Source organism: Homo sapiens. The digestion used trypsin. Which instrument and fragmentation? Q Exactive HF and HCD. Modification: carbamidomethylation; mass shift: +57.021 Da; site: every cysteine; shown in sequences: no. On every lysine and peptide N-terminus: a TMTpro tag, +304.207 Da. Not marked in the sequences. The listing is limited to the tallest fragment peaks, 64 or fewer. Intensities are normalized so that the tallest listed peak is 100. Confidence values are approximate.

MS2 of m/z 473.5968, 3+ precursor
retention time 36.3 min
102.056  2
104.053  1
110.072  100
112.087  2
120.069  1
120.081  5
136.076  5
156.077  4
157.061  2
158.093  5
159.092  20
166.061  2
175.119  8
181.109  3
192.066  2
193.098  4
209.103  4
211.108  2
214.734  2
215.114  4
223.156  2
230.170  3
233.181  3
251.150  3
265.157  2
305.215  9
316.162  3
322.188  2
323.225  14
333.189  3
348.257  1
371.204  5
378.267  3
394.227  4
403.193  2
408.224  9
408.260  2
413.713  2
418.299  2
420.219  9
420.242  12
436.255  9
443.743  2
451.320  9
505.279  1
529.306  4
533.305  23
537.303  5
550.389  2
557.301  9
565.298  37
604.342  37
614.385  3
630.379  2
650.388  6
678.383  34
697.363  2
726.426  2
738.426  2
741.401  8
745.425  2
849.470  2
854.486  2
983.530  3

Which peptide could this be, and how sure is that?
MELHALSTGR - almost certain, 99%

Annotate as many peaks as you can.
immonium E = 102.056 | immonium M = 104.053 | immonium H = 110.072 | immonium R-NH3 = 112.087 | y1-NH3 = 158.093 | y1 = 175.119 | internal HA-CO = 181.109 | internal HA = 209.103 | y2-NH3 = 215.114 | internal LH-CO = 223.156 | internal LH = 251.150 | tag ion = 305.215 | y3-NH3 = 316.162 | internal LHA = 322.188 | y3 = 333.189 | y7²⁺ = 371.204 | y4-NH3 = 403.193 | b4²⁺ = 408.224 | a1 = 408.260 | y4 = 420.219 | b1 = 436.255 | b5²⁺ = 443.743 | y5 = 533.305 | a2 = 537.303 | b2 = 565.298 | y6 = 604.342 | a3 = 650.388 | b3 = 678.383 | y7 = 741.401 | y8 = 854.486 | y9 = 983.530

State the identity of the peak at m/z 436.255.
m/z 436.255 = b1; the first residue (M), charge 1+.

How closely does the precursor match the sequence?
The error is +0.9 ppm, given a calculated m/z of 473.5964.

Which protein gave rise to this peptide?
Proteasome subunit beta type-10 (PSMB10, P40306), residues 102 to 111.

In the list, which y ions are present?
y1, y3, y4, y5, y6, y7, y8 and y9.